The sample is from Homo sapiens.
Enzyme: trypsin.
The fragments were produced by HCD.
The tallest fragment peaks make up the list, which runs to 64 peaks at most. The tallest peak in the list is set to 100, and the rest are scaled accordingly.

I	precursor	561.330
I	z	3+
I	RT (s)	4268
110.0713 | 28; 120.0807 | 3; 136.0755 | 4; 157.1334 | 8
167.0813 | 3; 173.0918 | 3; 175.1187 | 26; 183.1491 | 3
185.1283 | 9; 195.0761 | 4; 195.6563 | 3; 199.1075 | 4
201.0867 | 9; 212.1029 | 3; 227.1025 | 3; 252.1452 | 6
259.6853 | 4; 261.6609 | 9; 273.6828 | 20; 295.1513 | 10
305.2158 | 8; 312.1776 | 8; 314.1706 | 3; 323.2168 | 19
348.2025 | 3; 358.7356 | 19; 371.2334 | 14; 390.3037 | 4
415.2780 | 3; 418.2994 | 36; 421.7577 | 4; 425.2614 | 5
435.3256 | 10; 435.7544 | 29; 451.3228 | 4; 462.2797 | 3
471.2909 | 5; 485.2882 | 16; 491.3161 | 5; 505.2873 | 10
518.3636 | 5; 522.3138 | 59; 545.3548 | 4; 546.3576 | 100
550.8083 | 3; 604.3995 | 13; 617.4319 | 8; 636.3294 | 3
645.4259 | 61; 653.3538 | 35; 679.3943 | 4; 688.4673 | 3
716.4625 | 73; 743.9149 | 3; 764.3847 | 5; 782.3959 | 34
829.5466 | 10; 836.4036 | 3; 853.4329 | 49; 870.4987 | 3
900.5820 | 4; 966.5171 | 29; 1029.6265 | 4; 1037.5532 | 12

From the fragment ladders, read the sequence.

Precursor at m/z 561.330 and 3+, hence neutral mass 1680.968 Da.

y ions: C-terminus first, starting mass water plus a proton (19.018):
y1 175.1187: +156.1009 = R
y2 312.1776: +137.0589 = H
y3 425.2614: +113.0838 = L/I
y4 522.3138: +97.0524 = P
y5 653.3538: +131.0400 = M
y6 782.3959: +129.0421 = E
y7 853.4329: +71.0370 = A
y8 966.5171: +113.0842 = L/I
y9 1037.5532: +71.0361 = A
MH+ exceeds the last y ion by 644.42, corresponding to a stretch of undetermined residues

The b ions, taken from the N-terminus, build up from a proton (1.007):
b1 418.2994: +417.2921 = L/I with the terminal +304.21
b2 546.3576: +128.0582 = Q
b3 645.4259: +99.0683 = V
b4 716.4625: +71.0366 = A
b5 829.5466: +113.0841 = L/I
b6 900.5820: +71.0354 = A
b7 1029.6265: +129.0445 = E

Peptide: [+304.2071]-LQVALAEMPLHR | calculated mass: 1680.967 Da. The steps do not tell L from I, so the letters chosen there are not shown by the ladders.

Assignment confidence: confident
Peak assignments: 546.3576: b2, 716.4625: b4, 645.4259: b3, 522.3138: y4, 853.4329: y7, 418.2994: b1, 653.3538: y5, 782.3959: y6, 966.5171: y8, 110.0713: imm(H), 175.1187: y1, 1037.5532: y9, 295.1513: y2-17, 505.2873: y4-17, 829.5466: b5, 201.0867: internal-AE, 261.6609: y4^2, 185.1283: internal-AL, 157.1334: internal-AL-28, 617.4319: a3, 312.1776: y2, 305.2158: whole tag, 764.3847: y6-18, 425.2614: y3, 518.3636: a2, 1029.6265: b7, 390.3037: a1, 900.5820: b6, 688.4673: a4, 314.1706: internal-LAE, 836.4036: y7-17, 173.0918: internal-AE-28, 636.3294: y5-17, 348.2025: internal-PLH